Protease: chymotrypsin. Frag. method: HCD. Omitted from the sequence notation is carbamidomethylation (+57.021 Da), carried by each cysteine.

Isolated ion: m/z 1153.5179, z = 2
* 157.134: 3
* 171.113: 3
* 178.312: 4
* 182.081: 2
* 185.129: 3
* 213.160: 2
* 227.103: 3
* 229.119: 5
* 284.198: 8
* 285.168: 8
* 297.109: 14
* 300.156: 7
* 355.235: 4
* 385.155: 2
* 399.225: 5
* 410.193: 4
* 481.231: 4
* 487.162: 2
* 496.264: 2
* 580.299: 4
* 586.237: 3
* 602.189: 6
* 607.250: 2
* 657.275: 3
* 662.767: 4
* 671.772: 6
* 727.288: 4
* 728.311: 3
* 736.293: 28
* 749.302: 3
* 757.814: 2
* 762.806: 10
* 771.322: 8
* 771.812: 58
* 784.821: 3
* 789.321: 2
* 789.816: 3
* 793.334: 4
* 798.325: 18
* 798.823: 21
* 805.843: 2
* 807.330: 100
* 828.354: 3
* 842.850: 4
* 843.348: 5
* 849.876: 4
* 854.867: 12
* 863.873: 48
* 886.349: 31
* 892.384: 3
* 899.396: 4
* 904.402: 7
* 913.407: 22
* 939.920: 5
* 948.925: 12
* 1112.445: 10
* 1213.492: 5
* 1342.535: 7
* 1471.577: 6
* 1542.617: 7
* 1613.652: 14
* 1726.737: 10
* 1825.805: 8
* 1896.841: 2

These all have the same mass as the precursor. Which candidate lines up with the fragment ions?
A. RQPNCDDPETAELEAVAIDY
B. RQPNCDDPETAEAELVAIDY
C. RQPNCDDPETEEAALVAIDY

RQPNCDDPETEEAALVAIDY, option C. Matched ions (b and y): 19 for A, 20 for B and 26 for C.

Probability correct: 0.99
Assignments: int. AL-CO at 157.134; int. VA at 171.113; y1 at 182.081; int. AL at 185.129; int. LV at 213.160; int. PE at 227.103; int. ID at 229.119; int. ALV at 284.198; b2 at 285.168; y2 at 297.109; int. AID at 300.156; int. AALV at 355.235; int. VAID at 399.225; y3 at 410.193; y4 at 481.231; int. PNCD at 487.162; b4 at 496.264; y5 at 580.299; int. PETEE at 586.237; int. PNCDD at 602.189; b10²⁺ at 607.250; int. PETEEA at 657.275; b11-H2O²⁺ at 662.767; b11²⁺ at 671.772; b12-H2O²⁺ at 727.288; b12²⁺ at 736.293; b13-H2O²⁺ at 762.806; b6 at 771.322; b13²⁺ at 771.812; b14-H2O²⁺ at 798.325; b14-NH3²⁺ at 798.823; b14²⁺ at 807.330; b15-H2O²⁺ at 854.867; b15²⁺ at 863.873; b7 at 886.349; b16-H2O²⁺ at 904.402; b16²⁺ at 913.407; b17-H2O²⁺ at 939.920; b17²⁺ at 948.925; b9 at 1112.445; b10 at 1213.492; b11 at 1342.535; b12 at 1471.577; b13 at 1542.617; b14 at 1613.652; b15 at 1726.737; b16 at 1825.805; b17 at 1896.841